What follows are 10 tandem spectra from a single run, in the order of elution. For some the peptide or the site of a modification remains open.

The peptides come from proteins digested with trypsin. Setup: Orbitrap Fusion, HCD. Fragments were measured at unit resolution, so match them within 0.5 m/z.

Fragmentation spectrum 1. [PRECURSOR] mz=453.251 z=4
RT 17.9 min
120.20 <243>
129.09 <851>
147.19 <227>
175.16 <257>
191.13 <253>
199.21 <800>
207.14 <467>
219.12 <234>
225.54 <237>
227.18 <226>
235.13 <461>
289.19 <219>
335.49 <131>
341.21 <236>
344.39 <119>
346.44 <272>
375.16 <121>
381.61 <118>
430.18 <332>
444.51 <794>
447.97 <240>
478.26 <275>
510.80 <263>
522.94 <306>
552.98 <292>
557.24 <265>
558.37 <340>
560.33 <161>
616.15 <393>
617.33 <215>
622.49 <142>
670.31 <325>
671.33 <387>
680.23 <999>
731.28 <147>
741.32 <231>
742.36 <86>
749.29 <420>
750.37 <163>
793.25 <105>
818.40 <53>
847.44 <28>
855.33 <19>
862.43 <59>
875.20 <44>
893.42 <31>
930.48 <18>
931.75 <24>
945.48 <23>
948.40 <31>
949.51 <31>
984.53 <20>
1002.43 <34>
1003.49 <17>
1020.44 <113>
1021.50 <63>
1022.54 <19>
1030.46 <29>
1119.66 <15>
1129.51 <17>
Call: TK(me)PHVNVGTIGHVDHGK
Match confidence: highly likely, 85%
Competing matches: anything else (less likely, 15%)
Intensity explained: 29%; Bond coverage: 8 of 16; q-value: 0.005; Precursor neutral mass: 1808.975 Da
Fragment annotation: y1-H2O = 129.09; y1 = 147.19; b2-NH3 = 227.18; b5^2 = 289.19; y3 or b3 = 341.21; b6^2 = 346.44; y7^2 = 375.16; b4 = 478.26; y10^2 = 510.80; y7-H2O = 731.28; y7 = 749.29; y7+i = 750.37; b8 = 847.44; y8 = 862.43; y9-H2O = 945.48; b9 = 948.40; y10-H2O = 1002.43; y10-H2O+i = 1003.49; y10 = 1020.44; y10+i = 1021.50; y11 = 1119.66

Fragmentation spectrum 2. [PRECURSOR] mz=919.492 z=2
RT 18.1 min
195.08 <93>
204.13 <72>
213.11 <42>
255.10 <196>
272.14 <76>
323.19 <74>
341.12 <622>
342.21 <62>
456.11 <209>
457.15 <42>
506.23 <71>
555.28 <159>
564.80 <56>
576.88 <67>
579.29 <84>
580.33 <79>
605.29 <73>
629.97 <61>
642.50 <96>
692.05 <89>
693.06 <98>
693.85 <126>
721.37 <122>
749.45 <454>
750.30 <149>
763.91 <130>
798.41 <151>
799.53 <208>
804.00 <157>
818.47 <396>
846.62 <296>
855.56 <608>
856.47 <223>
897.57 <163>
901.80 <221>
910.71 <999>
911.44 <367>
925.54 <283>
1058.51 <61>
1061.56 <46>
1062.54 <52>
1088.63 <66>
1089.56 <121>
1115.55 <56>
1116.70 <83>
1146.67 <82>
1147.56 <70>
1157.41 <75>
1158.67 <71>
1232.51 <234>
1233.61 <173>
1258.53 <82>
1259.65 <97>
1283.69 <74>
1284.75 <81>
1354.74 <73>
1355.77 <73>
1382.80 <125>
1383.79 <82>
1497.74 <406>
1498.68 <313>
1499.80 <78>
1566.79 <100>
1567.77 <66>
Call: TK(ac)PHVNVGTIGHVDHGK
Match confidence: about even, 60%
Competing matches: (ac)-TKPHVNVGTIGHVDHGK (less likely, 25%)
The site of the modification is ambiguous.
Precursor neutral mass: 1836.969 Da
Fragment annotation for the first candidate: y2 = 204.13; b2-NH3 = 255.10; b2 = 272.14; y3-H2O = 323.19; y3 or a3 = 341.12; y4 = 456.11; y4+i = 457.15; b4 = 506.23; y5 = 555.28; b5 = 605.29; b12^2 = 642.50; b13^2 = 692.05; y7 = 749.45; y7+i = 750.30; b7 = 818.47; b16^2 = 846.62; prec-H2O^2 = 910.71; prec-NH3^2 = 911.44; a10 = 1061.56; b10 = 1089.56; b11 = 1146.67; b11+i = 1147.56; y12 = 1233.61; b12 = 1283.69; a13 = 1354.74; b13 = 1382.80; b13+i = 1383.79; b14 = 1497.74; b14+i = 1498.68; y15 = 1566.79; y15+i = 1567.77

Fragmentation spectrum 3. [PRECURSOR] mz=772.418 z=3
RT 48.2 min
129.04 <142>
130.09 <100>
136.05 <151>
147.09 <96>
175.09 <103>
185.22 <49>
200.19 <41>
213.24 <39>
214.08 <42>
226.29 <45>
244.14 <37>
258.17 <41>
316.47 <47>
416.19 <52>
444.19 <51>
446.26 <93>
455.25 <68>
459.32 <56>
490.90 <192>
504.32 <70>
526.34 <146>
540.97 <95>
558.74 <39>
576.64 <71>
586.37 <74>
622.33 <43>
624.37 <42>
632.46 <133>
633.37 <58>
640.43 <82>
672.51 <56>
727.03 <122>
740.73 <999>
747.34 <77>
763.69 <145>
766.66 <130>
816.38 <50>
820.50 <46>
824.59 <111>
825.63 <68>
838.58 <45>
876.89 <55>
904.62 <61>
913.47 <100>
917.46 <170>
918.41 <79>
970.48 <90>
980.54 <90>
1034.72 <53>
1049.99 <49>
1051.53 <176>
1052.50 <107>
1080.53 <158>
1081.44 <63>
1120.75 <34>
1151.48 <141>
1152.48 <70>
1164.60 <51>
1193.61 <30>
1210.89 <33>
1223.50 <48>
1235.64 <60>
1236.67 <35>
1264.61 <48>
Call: RIINE(me)PTAAALAYGLDKGTGNR
Match confidence: about even, 50%
Competing matches: R(me)IINEPTAAALAYGLDKGTGNR (less likely, 35%); anything else (less likely, 15%)
The site of the modification is ambiguous.
Precursor neutral mass: 2314.232 Da
Fragment annotation for the first candidate: a1 = 129.04; Y immonium = 136.05; y1 = 175.09; y13^3 or b8-H2O^2 = 446.26; b8^2 = 455.25; y9^2 = 459.32; b9^2 = 490.90; y5 = 504.32; b10^2 = 526.34; y10^2 = 540.97; b5-H2O = 622.33; y6 = 632.46; y6+i = 633.37; b5 = 640.43; y7 = 747.34; prec-H2O^3 = 766.66; b7-H2O = 820.50; y9 = 917.46; y9+i = 918.41; b9 = 980.54; b10 = 1051.53; b10+i = 1052.50; y10 = 1080.53; y10+i = 1081.44; y11 = 1151.48; y11+i = 1152.48; b11 = 1164.60; b12 = 1235.64; b12+i = 1236.67; y12 = 1264.61

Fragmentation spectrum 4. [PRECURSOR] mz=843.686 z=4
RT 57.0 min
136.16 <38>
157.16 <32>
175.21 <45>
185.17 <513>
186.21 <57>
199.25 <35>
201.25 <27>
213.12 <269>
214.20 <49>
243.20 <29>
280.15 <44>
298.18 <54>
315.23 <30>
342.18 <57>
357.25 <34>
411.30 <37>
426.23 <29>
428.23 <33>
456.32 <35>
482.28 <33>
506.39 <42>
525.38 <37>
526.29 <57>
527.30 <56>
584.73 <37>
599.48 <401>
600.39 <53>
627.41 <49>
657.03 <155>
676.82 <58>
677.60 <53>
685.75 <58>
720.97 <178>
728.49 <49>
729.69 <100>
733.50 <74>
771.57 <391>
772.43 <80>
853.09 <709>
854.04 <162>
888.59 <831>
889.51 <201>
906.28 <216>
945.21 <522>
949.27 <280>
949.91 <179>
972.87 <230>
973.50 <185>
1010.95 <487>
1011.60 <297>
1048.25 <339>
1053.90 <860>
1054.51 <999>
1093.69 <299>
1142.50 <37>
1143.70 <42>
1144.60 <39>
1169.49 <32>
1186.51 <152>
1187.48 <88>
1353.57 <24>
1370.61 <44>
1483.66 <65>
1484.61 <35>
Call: no peptide assigned
Precursor neutral mass: 3370.715 Da

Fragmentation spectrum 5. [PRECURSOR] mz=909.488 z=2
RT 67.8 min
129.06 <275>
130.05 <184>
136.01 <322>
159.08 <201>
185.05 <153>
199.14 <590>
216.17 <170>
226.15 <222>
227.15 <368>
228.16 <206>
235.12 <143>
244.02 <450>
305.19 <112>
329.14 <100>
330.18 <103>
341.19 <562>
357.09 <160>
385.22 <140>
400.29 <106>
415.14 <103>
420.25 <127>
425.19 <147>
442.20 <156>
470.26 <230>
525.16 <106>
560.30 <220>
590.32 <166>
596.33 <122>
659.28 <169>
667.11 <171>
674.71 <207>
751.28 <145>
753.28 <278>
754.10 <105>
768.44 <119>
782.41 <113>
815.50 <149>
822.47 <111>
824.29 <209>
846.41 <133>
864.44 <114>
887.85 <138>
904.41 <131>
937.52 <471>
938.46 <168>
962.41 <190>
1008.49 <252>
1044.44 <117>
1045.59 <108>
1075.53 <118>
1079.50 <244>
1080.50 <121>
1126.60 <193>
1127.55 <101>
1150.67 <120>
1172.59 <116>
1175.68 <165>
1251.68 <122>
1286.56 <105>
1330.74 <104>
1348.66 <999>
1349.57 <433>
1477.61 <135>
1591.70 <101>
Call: IINEPTAAALAYGLDKGT
Match confidence: almost certain, 99%
Competing matches: none found
Intensity explained: 54%; Bond coverage: 13 of 17; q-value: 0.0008; Precursor neutral mass: 1816.961 Da; Specificity: one end was not made by the enzyme
Fragment annotation: Y immonium = 136.01; y2-H2O = 159.08; a2 = 199.14; b2 = 227.15; y3 = 305.19; b3 = 341.19; y4 = 420.25; a4 = 442.20; b4 = 470.26; y6 = 590.32; y7 = 753.28; y7+i = 754.10; a8 = 782.41; y8 = 824.29; b9-NH3 = 864.44; y9 = 937.52; y9+i = 938.46; y10 = 1008.49; y11 = 1079.50; y11+i = 1080.50; y12 = 1150.67; y13 = 1251.68; y14 = 1348.66; y14+i = 1349.57; y15 = 1477.61; y16 = 1591.70

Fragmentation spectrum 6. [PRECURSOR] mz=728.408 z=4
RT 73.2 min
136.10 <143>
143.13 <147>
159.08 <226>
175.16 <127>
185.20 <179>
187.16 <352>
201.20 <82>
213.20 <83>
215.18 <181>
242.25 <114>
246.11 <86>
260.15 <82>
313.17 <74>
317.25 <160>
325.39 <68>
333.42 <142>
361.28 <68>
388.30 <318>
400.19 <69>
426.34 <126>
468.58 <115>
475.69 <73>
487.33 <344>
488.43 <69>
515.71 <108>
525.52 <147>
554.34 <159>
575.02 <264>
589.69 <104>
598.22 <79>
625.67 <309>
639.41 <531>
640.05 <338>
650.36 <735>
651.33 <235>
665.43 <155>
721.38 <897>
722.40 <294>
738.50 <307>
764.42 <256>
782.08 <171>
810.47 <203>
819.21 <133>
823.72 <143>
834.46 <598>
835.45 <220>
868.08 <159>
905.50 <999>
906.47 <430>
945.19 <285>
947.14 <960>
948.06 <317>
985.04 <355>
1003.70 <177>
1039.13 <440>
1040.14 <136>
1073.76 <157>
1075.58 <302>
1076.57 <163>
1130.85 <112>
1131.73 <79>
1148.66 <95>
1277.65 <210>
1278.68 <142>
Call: RGVLKPGVELVEPTSGN(deam)TGIALAYVAAAR
Match confidence: highly likely, 95%
Competing matches: none found
Intensity explained: 68%; Bond coverage: 22 of 28; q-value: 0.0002; Precursor neutral mass: 2909.603 Da
Fragment annotation: Y immonium = 136.10; y3^2 = 159.08; y1 = 175.16; y2 = 246.11; b3 = 313.17; y3 = 317.25; y7^2 = 361.28; y4 = 388.30; b4 = 426.34; y5 = 487.33; y5+i = 488.43; b10^2 = 525.52; b5 = 554.34; b11^2 = 575.02; b12^2 = 639.41; y6 = 650.36; y7 = 721.38; y7+i = 722.40; b14^2 = 738.50; b15^2 = 782.08; b16^2 = 810.47; y8 = 834.46; y8+i = 835.45; b17^2 = 868.08; y9 = 905.50; y9+i = 906.47; b19^2 = 947.14; b20^2 = 1003.70; b21^2 = 1039.13; y11 = 1075.58; y11+i = 1076.57; y23^2 = 1130.85; b11 = 1148.66; b12 = 1277.65; b12+i = 1278.68

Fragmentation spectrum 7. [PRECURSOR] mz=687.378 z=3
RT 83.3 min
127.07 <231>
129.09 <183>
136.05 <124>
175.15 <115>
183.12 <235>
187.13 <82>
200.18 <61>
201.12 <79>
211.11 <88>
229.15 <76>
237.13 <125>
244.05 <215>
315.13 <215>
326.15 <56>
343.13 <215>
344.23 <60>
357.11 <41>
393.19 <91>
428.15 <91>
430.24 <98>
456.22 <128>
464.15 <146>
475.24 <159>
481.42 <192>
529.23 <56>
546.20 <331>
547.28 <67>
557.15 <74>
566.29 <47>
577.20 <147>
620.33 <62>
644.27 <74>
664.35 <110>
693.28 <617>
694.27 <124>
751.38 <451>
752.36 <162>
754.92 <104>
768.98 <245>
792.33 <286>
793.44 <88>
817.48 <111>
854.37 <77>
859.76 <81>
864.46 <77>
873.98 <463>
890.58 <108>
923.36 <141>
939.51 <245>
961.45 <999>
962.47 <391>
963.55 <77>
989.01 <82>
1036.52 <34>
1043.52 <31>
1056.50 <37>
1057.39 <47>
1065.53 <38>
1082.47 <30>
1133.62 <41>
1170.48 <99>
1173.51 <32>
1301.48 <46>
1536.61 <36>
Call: AGDVITSLNGK(carb)PISSFAALR
Match confidence: highly likely, 90%
Competing matches: none found
Intensity explained: 43%; Bond coverage: 13 of 19; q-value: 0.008; Precursor neutral mass: 2059.112 Da
Fragment annotation: b2 = 129.09; y1 = 175.15; b3 = 244.05; a4 = 315.13; b4-NH3 = 326.15; b4 = 343.13; a5 = 428.15; y4 = 430.24; b5 = 456.22; y9^2 = 481.42; a6 = 529.23; b6 = 557.15; y5 = 577.20; b7 = 644.27; y6 = 664.35; y7 = 751.38; b9-NH3 = 854.37; y16^2 = 859.76; y8 = 864.46; y9 = 961.45; y9+i = 962.47; b11-NH3 = 1082.47

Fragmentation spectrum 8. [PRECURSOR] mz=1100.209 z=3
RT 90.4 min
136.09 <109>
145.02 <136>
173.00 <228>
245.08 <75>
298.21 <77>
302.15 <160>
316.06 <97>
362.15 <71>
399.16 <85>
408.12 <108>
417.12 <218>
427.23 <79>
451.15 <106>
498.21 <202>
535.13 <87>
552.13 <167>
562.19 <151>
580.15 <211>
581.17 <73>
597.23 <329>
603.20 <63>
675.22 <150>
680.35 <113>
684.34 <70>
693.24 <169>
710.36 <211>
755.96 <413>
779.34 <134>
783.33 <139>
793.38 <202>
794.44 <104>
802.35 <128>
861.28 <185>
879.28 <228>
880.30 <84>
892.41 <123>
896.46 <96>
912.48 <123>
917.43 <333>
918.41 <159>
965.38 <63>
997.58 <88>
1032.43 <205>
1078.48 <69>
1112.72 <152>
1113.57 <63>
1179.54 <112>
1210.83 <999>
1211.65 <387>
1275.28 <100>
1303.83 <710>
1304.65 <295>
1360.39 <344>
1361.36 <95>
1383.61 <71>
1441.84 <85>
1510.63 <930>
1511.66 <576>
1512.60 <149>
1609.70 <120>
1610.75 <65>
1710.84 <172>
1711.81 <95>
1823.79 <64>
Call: TAEDYLGEPVTEAVITVPAYFN(deam)DAQRQATK
Match confidence: highly likely, 90%
Competing matches: none found
Intensity explained: 69%; Bond coverage: 17 of 29; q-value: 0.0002; Precursor neutral mass: 3297.605 Da
Fragment annotation: Y immonium = 136.09; a2 = 145.02; b2 = 173.00; b4-H2O = 399.16; b4 = 417.12; a5 = 552.13; b5-H2O = 562.19; b5 = 580.15; b5+i = 581.17; y5 = 603.20; b6-H2O = 675.22; b6 = 693.24; y13^2 = 755.96; y7 = 802.35; b8-H2O = 861.28; b8 = 879.28; b8+i = 880.30; y16^2 = 912.48; y8 = 917.43; y8+i = 918.41; y18^2 = 997.58; y9 = 1032.43; y20^2 = 1112.72; y10 = 1179.54; y22^2 = 1210.83; y23^2 = 1275.28; y24^2 = 1303.83; y25^2 = 1360.39; y26^2 = 1441.84; y13 = 1510.63; y13+i = 1511.66; y14 = 1609.70; y14+i = 1610.75; y15 = 1710.84; y15+i = 1711.81; y16 = 1823.79

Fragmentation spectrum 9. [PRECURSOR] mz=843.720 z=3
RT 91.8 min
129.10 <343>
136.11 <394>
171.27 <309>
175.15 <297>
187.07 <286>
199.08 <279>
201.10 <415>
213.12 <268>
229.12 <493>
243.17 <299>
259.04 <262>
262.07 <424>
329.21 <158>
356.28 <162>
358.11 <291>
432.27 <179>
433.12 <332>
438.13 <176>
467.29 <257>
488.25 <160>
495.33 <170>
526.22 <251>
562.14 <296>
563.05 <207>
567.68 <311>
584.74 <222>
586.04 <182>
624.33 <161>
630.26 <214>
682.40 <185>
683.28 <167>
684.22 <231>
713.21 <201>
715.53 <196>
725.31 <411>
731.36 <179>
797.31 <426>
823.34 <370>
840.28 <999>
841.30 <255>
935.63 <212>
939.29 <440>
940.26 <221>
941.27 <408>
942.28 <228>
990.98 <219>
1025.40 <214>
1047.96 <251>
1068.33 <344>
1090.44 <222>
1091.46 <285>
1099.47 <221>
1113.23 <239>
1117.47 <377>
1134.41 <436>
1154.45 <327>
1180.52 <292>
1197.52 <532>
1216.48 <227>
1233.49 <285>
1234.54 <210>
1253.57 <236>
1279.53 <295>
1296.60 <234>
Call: VNDGPFADFNGVVEEVDYEK(carb)SR
Match confidence: highly likely, 90%
Competing matches: none found
Intensity explained: 45%; Bond coverage: 14 of 21; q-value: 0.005; Precursor neutral mass: 2528.138 Da
Fragment annotation: Y immonium = 136.11; y1 = 175.15; y2 = 262.07; b3 = 329.21; a4 = 358.11; y3 = 433.12; y4 = 562.14; b11^2 = 567.68; b6 = 630.26; b7-NH3 = 684.22; y18^3 = 715.53; y5 = 725.31; b14^2 = 731.36; y6 = 840.28; y6+i = 841.30; y7 = 939.29; y7+i = 940.26; y8 = 1068.33; b11 or b20^2 = 1134.41; y9-NH3 = 1180.52; y9 = 1197.52; b12 = 1233.49; b12+i = 1234.54; y10-NH3 = 1279.53; y10 = 1296.60

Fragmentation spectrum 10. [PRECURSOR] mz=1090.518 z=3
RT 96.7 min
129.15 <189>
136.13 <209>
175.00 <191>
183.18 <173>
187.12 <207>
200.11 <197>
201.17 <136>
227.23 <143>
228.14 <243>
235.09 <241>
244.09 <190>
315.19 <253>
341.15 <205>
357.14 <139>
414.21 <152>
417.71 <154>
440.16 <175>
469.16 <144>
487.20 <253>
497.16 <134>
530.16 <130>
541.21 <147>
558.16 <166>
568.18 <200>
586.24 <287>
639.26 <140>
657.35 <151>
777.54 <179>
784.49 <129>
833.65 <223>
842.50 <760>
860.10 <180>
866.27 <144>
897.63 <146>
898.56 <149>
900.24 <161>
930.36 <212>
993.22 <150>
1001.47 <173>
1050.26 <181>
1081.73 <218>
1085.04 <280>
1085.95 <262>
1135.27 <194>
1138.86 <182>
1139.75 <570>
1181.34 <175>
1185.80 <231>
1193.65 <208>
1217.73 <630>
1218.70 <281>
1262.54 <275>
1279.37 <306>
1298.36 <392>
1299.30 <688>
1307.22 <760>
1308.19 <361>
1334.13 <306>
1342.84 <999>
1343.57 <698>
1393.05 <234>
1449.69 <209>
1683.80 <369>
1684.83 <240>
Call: GDGEQVAGGETVANWDPHTMPVITE(me)VSGFVR
Match confidence: less likely, 35%
Competing matches: anything else (more likely than not, 65%)
Precursor neutral mass: 3268.532 Da
Fragment annotation: y1 = 175.00; b5^2 = 244.09; b4-H2O = 341.15; b5-H2O = 469.16; b5 = 487.20; b6-H2O = 568.18; b6 = 586.24; b7-H2O = 639.26; b7 = 657.35; y15^2 or b17^2 = 842.50; y16^2 = 900.24; y17^2 = 993.22; b11 = 1001.47; y18^2 = 1050.26; y20^2 = 1135.27; y21^2 = 1185.80; y11 = 1217.73; y11+i = 1218.70; y24-H2O^2 = 1298.36; y24^2 = 1307.22; y25-H2O^2 or y25-NH3^2 = 1334.13; y25^2 = 1342.84; y13 = 1449.69; b17 or y15 = 1683.80